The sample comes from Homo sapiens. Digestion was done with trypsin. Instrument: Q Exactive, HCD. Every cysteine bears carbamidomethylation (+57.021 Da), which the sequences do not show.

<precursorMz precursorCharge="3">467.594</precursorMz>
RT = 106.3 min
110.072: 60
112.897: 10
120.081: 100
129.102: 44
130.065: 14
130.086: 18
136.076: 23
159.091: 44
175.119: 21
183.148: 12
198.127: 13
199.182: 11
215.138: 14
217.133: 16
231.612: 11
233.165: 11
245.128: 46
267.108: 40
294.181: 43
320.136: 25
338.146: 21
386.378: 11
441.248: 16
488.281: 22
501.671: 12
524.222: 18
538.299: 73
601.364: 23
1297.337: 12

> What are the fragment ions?
- y2 +FK, 294.181
- y3 +F, 441.248
- y4 +P, 538.299
- b2 +HE, 267.108
- b3 +A, 338.146
- b4 +W, 524.222
- y1-H2O, 129.102
- y1-NH3, 130.086
- b3-H2O, 320.136
- int PF-CO, 217.133
- int PF, 245.128
- H immonium, 110.072
- F immonium, 120.081
- W immonium, 159.091

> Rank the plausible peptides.
HEAWLLLPFFK
ID confidence: confident, 99%